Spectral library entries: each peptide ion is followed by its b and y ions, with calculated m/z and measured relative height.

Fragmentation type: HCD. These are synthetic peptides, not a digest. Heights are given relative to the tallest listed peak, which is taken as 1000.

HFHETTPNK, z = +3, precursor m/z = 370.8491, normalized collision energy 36
147.113[337] (y1)
179.608[32] (y3++)
211.600[332] (b3++)
261.156[360] (y2)
276.122[272] (b4++)
285.135[1000] (b2)
326.646[189] (b5++)
345.177[60] (y6++)
358.208[445] (y3)
377.169[40] (b6++)
422.194[345] (b3)
459.256[67] (y4)
689.346[90] (y6)

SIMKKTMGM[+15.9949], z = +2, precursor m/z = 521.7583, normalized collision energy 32
166.053[586] (y1)
201.123[496] (b2)
223.075[231] (y2)
354.115[48] (y3)
356.180[48] (y6++)
421.700[490] (y7++)
439.235[40] (b8++)
455.163[82] (y4)
478.242[119] (y8++)
583.258[417] (y5)
588.354[31] (b5)
689.401[56] (b6)
711.353[536] (y6)
820.442[40] (b7)
842.393[1000] (y7)
877.463[82] (b8)

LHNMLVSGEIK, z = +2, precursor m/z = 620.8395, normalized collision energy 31
147.113[215] (y1)
251.150[1000] (b2)
260.197[199] (y2)
365.193[224] (b3)
389.239[19] (y3)
446.261[81] (y4)
496.234[111] (b4)
533.293[230] (y5)
564.298[533] (y10++)
609.318[88] (b5)
632.361[179] (y6)
708.386[62] (b6)
745.445[163] (y7)
795.418[9] (b7)
852.440[23] (b8)
876.486[196] (y8)
981.482[101] (b9)
990.529[688] (y9)
1094.566[10] (b10)
1127.588[7] (y10)

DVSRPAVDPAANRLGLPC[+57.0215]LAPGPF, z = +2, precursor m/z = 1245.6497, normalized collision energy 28
166.086[2] (y1)
215.103[6] (b2)
263.139[48] (y2)
320.160[12] (y3)
417.213[75] (y4)
458.236[75] (b4)
488.250[15] (y5)
626.326[8] (b6)
725.394[69] (b7)
760.402[3] (b15++)
816.944[7] (b16++)
840.421[1000] (b8)
858.418[19] (y8)
945.486[5] (b18++)
1002.028[7] (b19++)
1008.511[4] (b10)
1017.035[6] (y20++)
1037.547[29] (b20++)
1079.548[6] (b11)
1114.584[7] (b22++)
1163.110[5] (b23++)
1188.136[98] (y23++)
1193.591[5] (b12)
1297.708[4] (y12)
1411.751[4] (y13)
1650.878[328] (y16)
1765.905[4] (y17)

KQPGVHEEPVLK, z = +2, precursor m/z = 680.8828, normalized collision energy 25
147.113[58] (y1)
257.161[189] (b2)
260.197[76] (y2)
354.214[5] (b3)
359.265[4] (y3)
426.235[11] (y7++)
453.227[8] (b8++)
456.318[106] (y4)
501.754[10] (b9++)
504.280[10] (y9++)
510.303[45] (b5)
551.288[65] (b10++)
552.806[722] (y10++)
585.361[39] (y5)
607.830[300] (b11++)
616.835[158] (y11++)
647.362[27] (b6)
714.403[41] (y6)
776.405[28] (b7)
851.462[101] (y7)
905.448[77] (b8)
950.531[9] (y8)
1007.552[22] (y9)
1101.569[58] (b10)
1104.605[1000] (y10)
1214.653[52] (b11)
1232.663[17] (y11)

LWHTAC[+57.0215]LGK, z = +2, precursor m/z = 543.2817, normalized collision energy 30
147.113[73] (y1)
204.134[128] (y2)
300.171[143] (b2)
317.218[38] (y3)
393.700[1000] (y7++)
437.230[183] (b3)
477.249[88] (y4)
486.740[273] (y8++)
538.277[34] (b4)
548.286[177] (y5)
609.314[14] (b5)
649.334[485] (y6)
769.345[56] (b6)
786.393[737] (y7)
882.429[38] (b7)
939.451[21] (b8)
972.472[41] (y8)

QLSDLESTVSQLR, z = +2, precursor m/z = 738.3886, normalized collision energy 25
175.119[138] (y1)
242.150[388] (b2)
288.203[136] (y2)
329.182[82] (b3)
416.262[98] (y3)
444.209[116] (b4)
503.294[545] (y4)
557.293[96] (b5)
602.362[272] (y5)
617.817[23] (y11++)
674.359[34] (y12++)
686.336[115] (b6)
703.410[298] (y6)
773.368[26] (b7)
790.442[1000] (y7)
874.415[33] (b8)
919.484[771] (y8)
973.484[18] (b9)
1032.568[223] (y9)
1060.516[12] (b10)
1147.595[191] (y10)
1234.627[785] (y11)
1301.658[18] (b12)
1347.711[38] (y12)

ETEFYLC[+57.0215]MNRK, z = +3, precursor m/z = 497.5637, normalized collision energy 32
147.113[48] (y1)
231.098[42] (b2)
274.652[16] (y4++)
303.214[31] (y2)
354.668[367] (y5++)
411.210[608] (y6++)
417.257[154] (y3)
492.741[718] (y7++)
548.297[406] (y4)
566.276[537] (y8++)
630.797[168] (y9++)
681.321[39] (y10++)
708.328[1000] (y5)
821.412[524] (y6)
984.475[171] (y7)
1131.544[23] (y8)

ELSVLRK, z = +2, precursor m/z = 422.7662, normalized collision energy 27
147.113[59] (y1)
243.134[155] (b2)
258.187[49] (y4++)
301.703[384] (y5++)
303.214[138] (y2)
330.166[26] (b3)
358.245[181] (y6++)
416.298[481] (y3)
429.234[3] (b4)
515.366[197] (y4)
602.398[1000] (y5)
698.420[47] (b6)
715.482[28] (y6)